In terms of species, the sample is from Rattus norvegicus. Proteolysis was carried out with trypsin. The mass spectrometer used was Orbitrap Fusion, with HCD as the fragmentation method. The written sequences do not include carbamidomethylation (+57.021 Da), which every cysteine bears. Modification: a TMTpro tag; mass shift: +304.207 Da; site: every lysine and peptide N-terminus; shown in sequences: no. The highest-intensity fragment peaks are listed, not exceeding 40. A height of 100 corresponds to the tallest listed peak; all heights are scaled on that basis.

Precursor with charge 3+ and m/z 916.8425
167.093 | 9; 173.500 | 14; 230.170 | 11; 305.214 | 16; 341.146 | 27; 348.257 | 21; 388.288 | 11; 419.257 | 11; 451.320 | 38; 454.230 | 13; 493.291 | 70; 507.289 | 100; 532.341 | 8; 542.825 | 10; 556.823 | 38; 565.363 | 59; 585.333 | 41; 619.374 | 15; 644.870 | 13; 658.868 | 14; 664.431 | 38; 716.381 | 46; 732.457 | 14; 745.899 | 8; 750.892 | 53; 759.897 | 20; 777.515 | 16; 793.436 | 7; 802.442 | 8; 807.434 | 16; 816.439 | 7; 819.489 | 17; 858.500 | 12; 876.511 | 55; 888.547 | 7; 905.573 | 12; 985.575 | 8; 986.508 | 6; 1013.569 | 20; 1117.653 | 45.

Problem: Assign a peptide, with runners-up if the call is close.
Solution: NLSLSGHVGFDSLPDQLVNK - near certain

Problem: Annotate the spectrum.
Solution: 451.32 [y_1]; 565.36 [y_2]; 664.43 [y_3]; 777.52 [y_4]; 905.57 [y_5]; 1117.65 [y_7]; 419.26 [b_1]; 532.34 [b_2]; 619.37 [b_3]; 732.46 [b_4]; 819.49 [b_5]; 876.51 [b_6]; 1013.57 [b_7]; 507.29 [b_7++]; 556.82 [b_8++]; 585.33 [b_9++]; 658.87 [b_10++]; 716.38 [b_11++]; 759.90 [b_12++]; 816.44 [b_13++]; 986.51 [b_16++]; 888.55 [y_5-NH3]; 858.50 [b_6-H2O]; 750.89 [b_12-H2O++]; 807.43 [b_13-H2O++]; 985.58 [a_7]; 341.15 [int(PDQ)]; 454.23 [int(LPDQ)]; 305.21 [cleaved tag]

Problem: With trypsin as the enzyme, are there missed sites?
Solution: Zero.

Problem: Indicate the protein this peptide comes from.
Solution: Septin-11 (Septin11, B3GNI6), residues 15 to 34.

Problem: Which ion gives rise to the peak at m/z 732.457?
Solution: The ion b_4 accounts for m/z 732.457: the first 4 residues (NLSL), charge 1+.

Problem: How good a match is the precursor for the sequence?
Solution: Error in ppm: -1.7 (calculated m/z 916.8441).